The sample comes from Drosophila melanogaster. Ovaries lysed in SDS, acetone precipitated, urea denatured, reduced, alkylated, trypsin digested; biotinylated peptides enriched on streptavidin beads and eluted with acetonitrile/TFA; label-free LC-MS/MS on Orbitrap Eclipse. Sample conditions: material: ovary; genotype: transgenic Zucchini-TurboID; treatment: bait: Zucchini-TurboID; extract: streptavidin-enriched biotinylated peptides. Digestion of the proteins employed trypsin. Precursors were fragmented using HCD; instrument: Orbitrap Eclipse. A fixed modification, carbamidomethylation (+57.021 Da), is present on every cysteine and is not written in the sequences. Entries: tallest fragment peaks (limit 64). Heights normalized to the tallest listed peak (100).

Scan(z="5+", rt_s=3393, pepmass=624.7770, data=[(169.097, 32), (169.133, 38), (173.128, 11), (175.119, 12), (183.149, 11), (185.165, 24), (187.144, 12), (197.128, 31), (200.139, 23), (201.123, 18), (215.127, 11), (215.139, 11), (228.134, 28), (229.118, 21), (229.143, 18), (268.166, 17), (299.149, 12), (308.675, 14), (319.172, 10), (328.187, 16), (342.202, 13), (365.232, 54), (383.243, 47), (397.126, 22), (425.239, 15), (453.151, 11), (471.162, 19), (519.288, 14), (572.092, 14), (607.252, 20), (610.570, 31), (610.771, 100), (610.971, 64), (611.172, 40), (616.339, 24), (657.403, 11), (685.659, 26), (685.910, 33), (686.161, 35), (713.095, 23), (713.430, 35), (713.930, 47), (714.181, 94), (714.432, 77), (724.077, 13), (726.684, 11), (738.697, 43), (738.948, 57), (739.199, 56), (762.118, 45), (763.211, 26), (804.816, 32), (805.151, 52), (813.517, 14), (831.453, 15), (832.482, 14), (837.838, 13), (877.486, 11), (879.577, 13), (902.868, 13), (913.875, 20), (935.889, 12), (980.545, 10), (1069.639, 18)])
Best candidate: APVIDLVKFGYYKLLGRGHLPARPVIVK
Estimated probability: 90%
Next best: none close
PTMs: none
Formula: C150H243N39O33
Share of listed intensity explained: 31%
Backbone bonds with an ion: 10 of 27
Source protein: Large ribosomal subunit protein uL15 (RpL27A, P41092)
Protein's organism: Drosophila melanogaster
Measured neutral mass: 3118.849 Da
Residues the ladder does not order: D5-L6, G10-K13, L14-L20, P21-K28
Matched peaks:
879.577	y8
813.517	y15 2+
713.095	y19 3+
762.118	y20 3+
804.816	y21 3+
837.838	y22 3+
913.875	y24 3+
610.570	y27 5+
169.097	b2
268.166	b3
610.771	y27 5+ M+1
610.971	y27 5+ M+2
611.172	y27 5+ M+3
713.430	y19 3+ M+1
805.151	y21 3+ M+1